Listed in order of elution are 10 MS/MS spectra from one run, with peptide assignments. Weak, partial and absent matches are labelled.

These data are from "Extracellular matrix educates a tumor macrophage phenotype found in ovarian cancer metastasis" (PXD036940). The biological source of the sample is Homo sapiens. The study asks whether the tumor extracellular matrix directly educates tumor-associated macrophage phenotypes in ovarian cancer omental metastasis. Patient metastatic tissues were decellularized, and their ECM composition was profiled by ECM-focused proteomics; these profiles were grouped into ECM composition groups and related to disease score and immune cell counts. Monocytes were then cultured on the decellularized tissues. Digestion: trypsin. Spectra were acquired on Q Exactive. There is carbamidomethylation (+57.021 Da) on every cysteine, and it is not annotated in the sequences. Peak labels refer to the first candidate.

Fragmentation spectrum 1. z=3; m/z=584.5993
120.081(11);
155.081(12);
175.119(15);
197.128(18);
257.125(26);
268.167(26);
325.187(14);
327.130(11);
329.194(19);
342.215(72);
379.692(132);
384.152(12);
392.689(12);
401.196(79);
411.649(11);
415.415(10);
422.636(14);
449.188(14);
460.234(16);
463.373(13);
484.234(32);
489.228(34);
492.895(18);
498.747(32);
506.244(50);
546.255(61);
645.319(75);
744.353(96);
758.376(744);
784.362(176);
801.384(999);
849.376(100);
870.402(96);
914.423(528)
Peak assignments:
ion	m/z
y5	489.23
y6	546.26
y8	744.35
y9	801.38
y9++	401.20
y10	914.42
y11++	506.24
y9-NH3	784.36
b4-H2O	384.15
int GP	155.08
Best candidate: NGETGPQGPP[Oxidation]GPTGP[Oxidation]GGDK
Probability: 40%

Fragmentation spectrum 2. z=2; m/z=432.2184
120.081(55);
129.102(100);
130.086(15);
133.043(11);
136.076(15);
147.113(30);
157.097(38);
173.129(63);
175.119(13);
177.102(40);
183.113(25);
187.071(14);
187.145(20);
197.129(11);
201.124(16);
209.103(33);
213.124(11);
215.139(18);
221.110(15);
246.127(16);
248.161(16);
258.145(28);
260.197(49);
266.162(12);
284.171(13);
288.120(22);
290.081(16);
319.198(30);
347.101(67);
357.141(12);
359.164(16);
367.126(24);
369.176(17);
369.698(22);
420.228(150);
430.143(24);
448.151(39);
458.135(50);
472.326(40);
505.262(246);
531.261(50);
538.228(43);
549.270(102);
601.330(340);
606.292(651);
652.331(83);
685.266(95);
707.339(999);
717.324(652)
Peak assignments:
ion	m/z
y1	147.11
y2	260.20
y3	420.23
y4	549.27
y5	606.29
y6	707.34
b1	157.10
b2	258.15
b6	717.32
y1-NH3	130.09
y4-H2O	531.26
a1	129.10
int GE	187.07
int TGE	288.12
int EC	290.08
int GEC	347.10
int TGEC	448.15
imm(C(cam))	133.04
Best candidate: [Carbamyl]-LTGECLK
Probability: 90%

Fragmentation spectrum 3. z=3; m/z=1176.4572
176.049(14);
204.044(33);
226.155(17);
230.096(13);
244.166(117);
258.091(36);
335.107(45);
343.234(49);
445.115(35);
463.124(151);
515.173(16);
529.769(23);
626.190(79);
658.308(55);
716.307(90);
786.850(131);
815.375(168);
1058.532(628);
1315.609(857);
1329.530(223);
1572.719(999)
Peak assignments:
ion	m/z
y2	244.17
y3	343.23
y11	1058.53
y11++	529.77
y13	1315.61
y13++	658.31
y15++	786.85
b1	204.04
b4	463.12
b5	626.19
y2-H2O	226.16
b4-H2O	445.12
a1	176.05
int PC-CO	230.10
int PC	258.09
int PCPC	515.17
Best candidate: [Carbamyl]-CSDGYYGDSTAGTSSDCQPCPCPGGSSCAVVPK
Probability: 40%

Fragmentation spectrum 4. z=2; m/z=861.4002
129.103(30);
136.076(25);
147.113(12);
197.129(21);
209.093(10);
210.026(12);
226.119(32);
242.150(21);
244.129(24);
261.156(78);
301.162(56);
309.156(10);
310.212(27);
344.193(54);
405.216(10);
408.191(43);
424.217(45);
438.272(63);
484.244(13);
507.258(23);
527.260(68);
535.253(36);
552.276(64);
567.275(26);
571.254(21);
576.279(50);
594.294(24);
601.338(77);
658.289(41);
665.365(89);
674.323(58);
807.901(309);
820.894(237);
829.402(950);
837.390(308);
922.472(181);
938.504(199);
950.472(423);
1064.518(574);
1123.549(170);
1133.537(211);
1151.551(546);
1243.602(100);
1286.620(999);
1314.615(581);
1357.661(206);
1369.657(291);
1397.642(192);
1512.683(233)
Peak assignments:
ion	m/z
y1	147.11
y2	261.16
y3	408.19
y4	571.25
y5	658.29
b2	301.16
b4	527.26
b5	674.32
b6	837.39
b7	950.47
b8	1064.52
b9	1151.55
b9++	576.28
b10	1314.62
y1-H2O	129.10
y2-NH3	244.13
y3-CH4SO	344.19
y4-CH4SO	507.26
b9-H2O	1133.54
b9-H2O++	567.28
b11-CH4SO	1397.64
a9	1123.55
a10	1286.62
precursor-CH4SO++	829.40
imm(Y)	136.08
Best candidate: [Carbamyl]-TRPEFYLNSYM[Oxidation]NK
Probability: 80%

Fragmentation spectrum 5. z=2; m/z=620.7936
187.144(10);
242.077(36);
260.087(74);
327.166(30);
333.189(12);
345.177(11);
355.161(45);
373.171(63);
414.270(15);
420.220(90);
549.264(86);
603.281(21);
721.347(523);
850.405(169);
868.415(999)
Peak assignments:
ion	m/z
y3	333.19
y4	420.22
y5	549.26
y7	721.35
y8	868.42
b2	260.09
b3	373.17
y8-H2O	850.41
b2-H2O	242.08
b3-H2O	355.16
b5-H2O	603.28
a3	345.18
Best candidate: [Carbamyl]-DTLFTAESGTR
Probability: 85%

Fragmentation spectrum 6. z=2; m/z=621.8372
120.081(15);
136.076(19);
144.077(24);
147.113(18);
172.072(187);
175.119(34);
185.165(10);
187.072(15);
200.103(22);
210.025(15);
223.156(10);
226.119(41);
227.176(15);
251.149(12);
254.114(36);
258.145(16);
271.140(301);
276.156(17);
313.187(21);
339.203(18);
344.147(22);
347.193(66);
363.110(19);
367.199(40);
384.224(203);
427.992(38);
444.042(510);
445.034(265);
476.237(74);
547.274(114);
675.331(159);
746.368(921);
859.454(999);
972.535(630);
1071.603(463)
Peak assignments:
ion	m/z
y1	147.11
y2	276.16
y3	347.19
y4	476.24
y5	547.27
y6	675.33
y7	746.37
y8	859.45
y9	972.54
y10	1071.60
b1	172.07
b2	271.14
b3	384.22
y2-H2O	258.15
b2-NH3	254.11
b3-NH3	367.20
a1	144.08
int AQ	200.10
int LL	227.18
int LAQ	313.19
Best candidate: [Carbamyl]-QVLLAQAEAEK
Probability: 75%

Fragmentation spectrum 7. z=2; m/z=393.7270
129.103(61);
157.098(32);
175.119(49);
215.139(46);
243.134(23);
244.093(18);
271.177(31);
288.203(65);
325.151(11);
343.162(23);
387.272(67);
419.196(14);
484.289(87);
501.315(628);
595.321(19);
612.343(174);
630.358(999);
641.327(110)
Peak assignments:
ion	m/z
y1	175.12
y2	288.20
y6	630.36
b1	157.10
y2-NH3	271.18
a1	129.10
int GGDL	343.16
Best candidate: [Carbamyl]-LGGDLLR
Probability: 90%

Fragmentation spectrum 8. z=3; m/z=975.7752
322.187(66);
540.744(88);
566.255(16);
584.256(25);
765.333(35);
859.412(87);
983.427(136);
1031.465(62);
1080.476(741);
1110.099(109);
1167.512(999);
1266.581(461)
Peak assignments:
ion	m/z
y2	322.19
y4	566.26
y8	983.43
y9	1080.48
y9++	540.74
y10	1167.51
y10++	584.26
y11	1266.58
b8	859.41
b10	1031.47
Best candidate: SFLMHTAAGDEGGGQSLVSPGSCLEDFR
Probability: 90%

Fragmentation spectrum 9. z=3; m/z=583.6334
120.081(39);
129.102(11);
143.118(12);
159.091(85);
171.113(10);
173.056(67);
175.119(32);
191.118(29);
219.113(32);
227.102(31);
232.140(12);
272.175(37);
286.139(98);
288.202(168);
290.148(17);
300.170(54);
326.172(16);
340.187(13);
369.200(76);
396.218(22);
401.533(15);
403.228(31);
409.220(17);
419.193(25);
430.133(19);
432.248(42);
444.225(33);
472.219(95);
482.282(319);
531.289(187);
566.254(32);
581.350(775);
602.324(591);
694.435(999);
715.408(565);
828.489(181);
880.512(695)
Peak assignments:
ion	m/z
y1	175.12
y2	288.20
y3	403.23
y4	531.29
y5	602.32
y6	715.41
y7	828.49
b2	219.11
b3	290.15
b5	566.25
a2	191.12
int PEL	340.19
int AAFE	419.19
imm(F)	120.08
Best candidate: FAAFEEPELLAQDIR
Probability: 99%

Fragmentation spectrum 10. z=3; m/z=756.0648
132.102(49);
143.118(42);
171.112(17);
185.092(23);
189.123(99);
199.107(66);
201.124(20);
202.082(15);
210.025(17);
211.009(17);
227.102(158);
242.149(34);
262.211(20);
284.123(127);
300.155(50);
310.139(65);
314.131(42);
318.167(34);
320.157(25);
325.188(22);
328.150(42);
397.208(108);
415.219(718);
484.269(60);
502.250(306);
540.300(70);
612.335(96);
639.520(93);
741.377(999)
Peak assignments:
ion	m/z
y1	132.10
y2	189.12
y3	318.17
y4	415.22
y5	502.25
b3	242.15
b7	612.34
b8	741.38
y2-H2O	171.11
y3-H2O	300.16
y4-H2O	397.21
int SP	185.09
int EP-CO	199.11
int IS	201.12
int NS	202.08
int EP	227.10
int PEG	284.12
int PET-H2O	310.14
int PET	328.15
int PETIV	540.30
Best candidate: AGLELGAEPETIVNSGLISPEGL
Probability: 90%